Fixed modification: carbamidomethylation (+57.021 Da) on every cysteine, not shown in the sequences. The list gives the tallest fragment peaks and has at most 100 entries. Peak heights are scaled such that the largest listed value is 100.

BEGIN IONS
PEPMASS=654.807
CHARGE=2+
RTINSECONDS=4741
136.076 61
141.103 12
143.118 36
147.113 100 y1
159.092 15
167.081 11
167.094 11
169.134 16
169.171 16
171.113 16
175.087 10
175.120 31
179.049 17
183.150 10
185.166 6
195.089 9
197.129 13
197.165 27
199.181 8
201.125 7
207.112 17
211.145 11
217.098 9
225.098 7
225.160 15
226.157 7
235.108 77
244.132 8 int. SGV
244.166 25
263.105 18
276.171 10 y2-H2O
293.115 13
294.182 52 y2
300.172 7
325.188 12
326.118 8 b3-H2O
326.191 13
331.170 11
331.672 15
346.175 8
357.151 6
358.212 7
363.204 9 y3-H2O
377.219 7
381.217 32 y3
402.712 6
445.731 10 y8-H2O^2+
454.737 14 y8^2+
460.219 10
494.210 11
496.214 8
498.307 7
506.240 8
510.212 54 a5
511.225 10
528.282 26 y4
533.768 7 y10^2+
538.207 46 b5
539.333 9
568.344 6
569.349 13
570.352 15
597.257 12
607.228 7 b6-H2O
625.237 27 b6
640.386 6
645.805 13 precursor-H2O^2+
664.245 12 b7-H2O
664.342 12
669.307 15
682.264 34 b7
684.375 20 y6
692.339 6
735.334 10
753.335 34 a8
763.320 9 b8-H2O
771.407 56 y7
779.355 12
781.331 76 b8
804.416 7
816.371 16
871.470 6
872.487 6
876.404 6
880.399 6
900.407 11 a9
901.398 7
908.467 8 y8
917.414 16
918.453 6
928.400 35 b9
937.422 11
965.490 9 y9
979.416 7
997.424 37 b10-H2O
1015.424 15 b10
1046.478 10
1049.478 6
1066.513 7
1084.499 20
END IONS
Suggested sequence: [Gln->pyro-Glu]-QMTGHSGVFSFK
Estimated probability: 99%
PTMs: cyclisation to pyroglutamate on the N-terminus; Chemical formula: C59H85N15O17S; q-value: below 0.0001; Source protein: cystathionine gamma-lyase (692801, Q2F6B7); Observed mass: 1307.599 Da; Order taken from the database: Q1-M2

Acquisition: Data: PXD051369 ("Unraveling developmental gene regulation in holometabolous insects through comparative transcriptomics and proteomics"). In terms of species, the sample is from Bombyx mori. Recorded for this sample: material: whole animal; time: pupa, day 3 post-pupation; stage: pupa. Protease for the digest: trypsin. The spectra come from Orbitrap Exploris 480, and fragmentation was by HCD.